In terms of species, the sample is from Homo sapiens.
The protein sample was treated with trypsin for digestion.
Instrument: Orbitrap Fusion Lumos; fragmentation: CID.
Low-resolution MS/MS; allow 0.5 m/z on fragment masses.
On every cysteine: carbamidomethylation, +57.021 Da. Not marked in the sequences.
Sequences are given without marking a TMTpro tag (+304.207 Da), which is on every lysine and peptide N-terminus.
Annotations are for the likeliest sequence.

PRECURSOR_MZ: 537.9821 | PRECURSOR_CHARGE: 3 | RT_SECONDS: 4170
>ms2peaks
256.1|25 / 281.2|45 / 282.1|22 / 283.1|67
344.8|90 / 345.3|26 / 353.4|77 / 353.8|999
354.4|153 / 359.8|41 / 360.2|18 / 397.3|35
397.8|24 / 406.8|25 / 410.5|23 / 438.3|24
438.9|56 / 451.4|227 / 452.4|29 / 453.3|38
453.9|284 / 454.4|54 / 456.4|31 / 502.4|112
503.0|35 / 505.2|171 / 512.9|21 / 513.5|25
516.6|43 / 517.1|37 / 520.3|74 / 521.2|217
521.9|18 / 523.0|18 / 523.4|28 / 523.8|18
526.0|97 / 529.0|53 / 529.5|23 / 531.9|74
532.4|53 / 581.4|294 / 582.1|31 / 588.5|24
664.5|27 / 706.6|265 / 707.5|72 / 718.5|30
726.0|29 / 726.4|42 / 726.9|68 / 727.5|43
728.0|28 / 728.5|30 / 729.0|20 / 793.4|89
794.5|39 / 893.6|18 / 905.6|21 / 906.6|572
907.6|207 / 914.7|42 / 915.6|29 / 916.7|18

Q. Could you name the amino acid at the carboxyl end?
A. K (lysine).

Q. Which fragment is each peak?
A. 451.4 = y1+ +K | 706.6 = y4+ +PAS | 353.8 = y4++ | 410.5 = y5++ +L | 438.9 = y6++ +G | 793.4 = b5+ | 906.6 = b6+ +L | 453.9 = b6++ | 502.4 = b7++ +P | 581.4 = b9++ +AS | 452.4 = y1+ iso1 | 707.5 = y4+ iso1 | 794.5 = b5+ iso1 | 907.6 = b6+ iso1

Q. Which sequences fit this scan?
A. GTSWGLPASK (confidence 99%)

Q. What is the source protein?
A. Tenascin-X (TNXB, P22105), residues 825 to 834.

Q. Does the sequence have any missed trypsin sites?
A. None.

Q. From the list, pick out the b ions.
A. b5, b6, b7 and b9.